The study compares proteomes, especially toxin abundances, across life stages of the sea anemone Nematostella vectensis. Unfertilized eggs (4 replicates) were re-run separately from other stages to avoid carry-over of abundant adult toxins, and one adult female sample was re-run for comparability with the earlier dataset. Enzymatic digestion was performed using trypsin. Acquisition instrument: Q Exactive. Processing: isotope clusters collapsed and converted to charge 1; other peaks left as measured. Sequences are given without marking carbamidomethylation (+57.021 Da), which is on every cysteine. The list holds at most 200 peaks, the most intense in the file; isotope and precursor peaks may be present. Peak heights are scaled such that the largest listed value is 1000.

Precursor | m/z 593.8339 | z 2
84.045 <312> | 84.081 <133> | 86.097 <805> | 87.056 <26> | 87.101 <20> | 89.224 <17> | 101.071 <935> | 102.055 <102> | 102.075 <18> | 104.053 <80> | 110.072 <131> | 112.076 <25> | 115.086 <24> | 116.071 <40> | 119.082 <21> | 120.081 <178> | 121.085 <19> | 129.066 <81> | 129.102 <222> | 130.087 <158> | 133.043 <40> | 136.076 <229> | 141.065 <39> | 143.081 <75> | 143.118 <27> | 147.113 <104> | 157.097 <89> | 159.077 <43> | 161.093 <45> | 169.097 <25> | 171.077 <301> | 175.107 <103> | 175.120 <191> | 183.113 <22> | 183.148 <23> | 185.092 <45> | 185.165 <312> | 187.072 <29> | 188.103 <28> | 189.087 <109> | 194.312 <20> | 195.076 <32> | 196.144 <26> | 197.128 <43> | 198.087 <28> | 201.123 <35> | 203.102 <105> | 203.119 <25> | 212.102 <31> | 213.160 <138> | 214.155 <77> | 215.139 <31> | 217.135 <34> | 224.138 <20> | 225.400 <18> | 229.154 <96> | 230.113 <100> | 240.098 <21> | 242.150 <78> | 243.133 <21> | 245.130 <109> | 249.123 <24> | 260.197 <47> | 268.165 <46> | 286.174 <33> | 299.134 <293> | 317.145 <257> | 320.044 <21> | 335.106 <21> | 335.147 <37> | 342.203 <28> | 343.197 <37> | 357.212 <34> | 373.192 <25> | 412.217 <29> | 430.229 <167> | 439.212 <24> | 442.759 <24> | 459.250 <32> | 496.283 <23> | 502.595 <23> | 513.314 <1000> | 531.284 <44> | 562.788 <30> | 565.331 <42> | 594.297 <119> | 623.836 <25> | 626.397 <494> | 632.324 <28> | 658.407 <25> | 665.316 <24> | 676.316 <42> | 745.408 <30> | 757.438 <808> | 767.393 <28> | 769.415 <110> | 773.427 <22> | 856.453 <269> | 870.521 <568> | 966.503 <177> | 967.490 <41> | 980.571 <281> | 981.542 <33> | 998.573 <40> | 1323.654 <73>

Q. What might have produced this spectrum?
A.
1. STQLMIPAVAR (confidence 99%)

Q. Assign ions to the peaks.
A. immonium Q-NH3 (84.045), immonium L/I (86.097), immonium L/I isotope (87.101), immonium Q (101.071), immonium Q isotope (102.075), immonium M (104.053), a2 (161.093), int PA (169.097), b2-H2O (171.077), y1 (175.120), b2 (189.087), int TQ-H2O (212.102), int QL-CO (214.155), int LM-CO (217.135), int TQ (230.113), int QL (242.150), int LM (245.130), int PAV (268.165), b3-H2O (299.134), b3 (317.145), int TQL (343.197), int QLM (373.192), b4-H2O (412.217), b4 (430.229), y5-NH3 (496.283), y5 (513.314), y6 (626.397), y7 (757.438), y8 (870.521), y9 (998.573)

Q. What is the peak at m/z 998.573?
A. The peak at m/z 998.573 is y9: the last 9 residues (QLMIPAVAR), charge 1+.

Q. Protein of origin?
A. Short-chain collagen C4-like (NEMVEDRAFT_v1g145169, A7T444), residues 118 to 128 (shared; other genes: 17).

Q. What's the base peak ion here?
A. m/z 513.314 is labelled y5, which refers to the last 5 residues (PAVAR), charge 1+.